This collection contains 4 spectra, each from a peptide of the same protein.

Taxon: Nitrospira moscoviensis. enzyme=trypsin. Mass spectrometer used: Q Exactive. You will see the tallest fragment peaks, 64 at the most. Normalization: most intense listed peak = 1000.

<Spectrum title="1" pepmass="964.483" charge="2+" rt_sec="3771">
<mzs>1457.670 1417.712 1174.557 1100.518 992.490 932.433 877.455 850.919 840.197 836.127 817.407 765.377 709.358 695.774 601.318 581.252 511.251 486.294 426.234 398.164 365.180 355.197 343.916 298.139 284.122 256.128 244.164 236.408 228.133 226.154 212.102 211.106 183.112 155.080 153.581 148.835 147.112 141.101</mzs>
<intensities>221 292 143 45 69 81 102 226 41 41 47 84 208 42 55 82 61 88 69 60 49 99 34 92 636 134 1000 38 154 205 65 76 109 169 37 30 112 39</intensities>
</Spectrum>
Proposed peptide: INPGEPAEKDLYDLEPK (99%)
Fragment matches: 147.112: y1 | 244.164: y2 | 486.294: y4 | 601.318: y5 | 877.455: y7 | 992.490: y8 | 1417.712: y12 | 709.358: y12 2+ | 850.919: y15 2+ | 228.133: b2 | 511.251: b5 | 226.154: y2-H2O | 355.197: y3-H2O | 765.377: y13-NH3 2+ | 211.106: b2-NH3 | 365.180: b4-NH3 | 155.080: internal PG | 212.102: internal NP | 284.122: internal PGE | 298.139: internal EPA | 398.164: internal NPGE | 426.234: internal PAEK | 581.252: internal PGEPAE

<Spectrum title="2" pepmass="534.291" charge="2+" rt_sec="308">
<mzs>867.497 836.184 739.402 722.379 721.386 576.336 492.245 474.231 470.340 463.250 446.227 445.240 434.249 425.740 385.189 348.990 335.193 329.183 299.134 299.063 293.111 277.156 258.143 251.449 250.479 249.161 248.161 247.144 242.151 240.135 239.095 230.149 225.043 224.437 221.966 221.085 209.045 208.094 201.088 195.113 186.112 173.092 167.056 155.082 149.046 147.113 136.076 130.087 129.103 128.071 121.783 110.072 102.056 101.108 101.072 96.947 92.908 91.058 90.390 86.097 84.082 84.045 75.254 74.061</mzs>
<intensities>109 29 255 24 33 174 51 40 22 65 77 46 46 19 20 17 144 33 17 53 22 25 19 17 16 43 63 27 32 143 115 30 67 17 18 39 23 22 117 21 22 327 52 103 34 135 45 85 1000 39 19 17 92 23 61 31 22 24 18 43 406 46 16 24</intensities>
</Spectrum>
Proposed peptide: AEKYLQSTK (99%)
Fragment matches: 147.113: y1 | 248.161: y2 | 335.193: y3 | 463.250: y4 | 576.336: y5 | 739.402: y6 | 867.497: y7 | 434.249: y7 2+ | 201.088: b2 | 329.183: b3 | 492.245: b4 | 129.103: y1-H2O | 130.087: y1-NH3 | 230.149: y2-H2O | 445.240: y4-H2O | 446.227: y4-NH3 | 721.386: y6-H2O | 722.379: y6-NH3 | 425.740: y7-NH3 2+ | 474.231: b4-H2O | 173.092: a2 | 240.135: internal EK-H2O | 242.151: internal LQ | 249.161: internal YL-CO | 258.143: internal EK | 277.156: internal YL | 74.061: imm(T) | 84.045: imm(E-H2O) | 84.082: imm(K-NH3) | 86.097: imm(L/I) | 101.072: imm(Q) | 101.108: imm(K) | 102.056: imm(E) | 136.076: imm(Y)

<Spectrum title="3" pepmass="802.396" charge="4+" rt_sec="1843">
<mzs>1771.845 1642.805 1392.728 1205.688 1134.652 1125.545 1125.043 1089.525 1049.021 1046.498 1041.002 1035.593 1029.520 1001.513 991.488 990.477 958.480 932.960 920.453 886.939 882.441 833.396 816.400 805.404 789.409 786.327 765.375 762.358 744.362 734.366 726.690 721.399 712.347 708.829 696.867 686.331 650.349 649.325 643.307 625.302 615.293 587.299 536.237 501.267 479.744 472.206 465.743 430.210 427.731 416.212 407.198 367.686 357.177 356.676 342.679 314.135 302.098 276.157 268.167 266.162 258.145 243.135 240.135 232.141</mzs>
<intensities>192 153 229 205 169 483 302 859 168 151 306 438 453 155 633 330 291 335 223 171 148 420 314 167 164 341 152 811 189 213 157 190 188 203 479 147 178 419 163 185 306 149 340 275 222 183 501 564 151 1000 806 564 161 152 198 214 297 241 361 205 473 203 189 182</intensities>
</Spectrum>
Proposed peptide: HKEGYFPVAPTDTQQDIRTEMILEMEK (99%)
Fragment matches: 276.157: y2 | 407.198: y3 | 536.237: y4 | 649.325: y5 | 1392.728: y11 | 696.867: y11 2+ | 882.441: y14 2+ | 932.960: y15 2+ | 990.477: y16 2+ | 1041.002: y17 2+ | 1089.525: y18 2+ | 726.690: y18 3+ | 1125.043: y19 2+ | 266.162: b2 | 615.293: b5 | 762.358: b6 | 430.210: b7 2+ | 958.480: b8 | 479.744: b8 2+ | 1029.520: b9 | 643.307: b17 3+ | 258.145: y2-H2O | 587.299: a5 | 734.366: a6 | 243.135: internal LE | 268.167: internal PVA | 314.135: internal PTD | 357.177: internal QDI | 1125.545: y19 2+ M+1

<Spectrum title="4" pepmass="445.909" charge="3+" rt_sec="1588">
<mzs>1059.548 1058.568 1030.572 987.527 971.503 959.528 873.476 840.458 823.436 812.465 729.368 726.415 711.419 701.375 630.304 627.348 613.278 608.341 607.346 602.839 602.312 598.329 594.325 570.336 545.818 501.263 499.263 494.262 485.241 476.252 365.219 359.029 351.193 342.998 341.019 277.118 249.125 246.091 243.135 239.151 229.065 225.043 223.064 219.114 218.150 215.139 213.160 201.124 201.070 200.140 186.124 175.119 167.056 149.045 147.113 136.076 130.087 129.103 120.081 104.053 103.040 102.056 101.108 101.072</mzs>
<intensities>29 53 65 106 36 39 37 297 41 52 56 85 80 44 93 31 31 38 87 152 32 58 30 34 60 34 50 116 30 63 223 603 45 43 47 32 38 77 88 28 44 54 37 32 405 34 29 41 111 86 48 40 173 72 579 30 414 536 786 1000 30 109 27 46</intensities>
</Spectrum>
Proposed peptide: MNVREVLEFAK (99%)
Fragment matches: 147.113: y1 | 218.150: y2 | 365.219: y3 | 494.262: y4 | 607.346: y5 | 545.818: y9 2+ | 602.839: y10 2+ | 246.091: b2 | 501.263: b4 | 630.304: b5 | 729.368: b6 | 971.503: b8 | 129.103: y1-H2O | 130.087: y1-NH3 | 200.140: y2-H2O | 201.124: y2-NH3 | 476.252: y4-H2O | 594.325: y10-NH3 2+ | 229.065: b2-NH3 | 613.278: b5-NH3 | 602.312: a5 | 701.375: a6 | 213.160: internal VL | 215.139: internal LE-CO | 219.114: internal FA | 243.135: internal LE | 249.125: internal EF-CO | 277.118: internal EF | 499.263: internal NVRE | 101.108: imm(K) | 102.056: imm(E) | 104.053: imm(M) | 120.081: imm(F)

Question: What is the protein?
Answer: Glutamine synthetase (glnA, A0A0K2G9R8).

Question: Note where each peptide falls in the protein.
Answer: MNVREVLEFAK (1-11), AEKYLQSTK (112-120), HKEGYFPVAPTDTQQDIRTEMILEMEK (174-200), INPGEPAEKDLYDLEPK (386-402).

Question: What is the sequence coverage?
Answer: 14% coverage, from 64 of 469 residues.